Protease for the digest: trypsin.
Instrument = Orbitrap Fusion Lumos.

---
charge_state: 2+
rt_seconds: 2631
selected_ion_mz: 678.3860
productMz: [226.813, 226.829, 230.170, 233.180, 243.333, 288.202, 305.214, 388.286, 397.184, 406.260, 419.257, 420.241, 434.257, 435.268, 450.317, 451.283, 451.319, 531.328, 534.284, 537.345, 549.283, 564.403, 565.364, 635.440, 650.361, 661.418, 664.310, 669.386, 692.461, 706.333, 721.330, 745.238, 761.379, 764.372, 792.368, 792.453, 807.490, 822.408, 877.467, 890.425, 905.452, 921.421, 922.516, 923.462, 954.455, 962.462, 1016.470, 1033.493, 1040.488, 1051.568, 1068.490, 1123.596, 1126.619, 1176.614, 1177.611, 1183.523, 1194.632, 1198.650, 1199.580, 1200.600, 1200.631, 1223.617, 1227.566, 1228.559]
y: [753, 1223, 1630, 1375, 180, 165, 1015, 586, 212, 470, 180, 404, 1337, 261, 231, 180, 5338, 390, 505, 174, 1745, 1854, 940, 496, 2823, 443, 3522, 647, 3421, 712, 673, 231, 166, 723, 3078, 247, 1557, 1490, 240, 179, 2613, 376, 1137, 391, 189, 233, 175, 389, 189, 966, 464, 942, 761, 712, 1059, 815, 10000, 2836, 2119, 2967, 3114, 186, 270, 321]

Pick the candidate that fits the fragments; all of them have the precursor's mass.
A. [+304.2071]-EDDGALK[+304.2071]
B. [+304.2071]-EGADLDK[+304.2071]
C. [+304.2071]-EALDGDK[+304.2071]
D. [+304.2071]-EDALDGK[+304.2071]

Answer: A, [+304.2071]-EDDGALK[+304.2071].

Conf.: firm
Peak assignments: y1 = 451.319, y2 = 564.403, y3 = 635.440, y4 = 692.461, y5 = 807.490, y6 = 922.516, b1 = 434.257, b2 = 549.283, b3 = 664.310, b4 = 721.330, b5 = 792.368, b6 = 905.452, a1 = 406.260, a5 = 764.372, prec-H2O++ = 669.386, tag ion = 305.214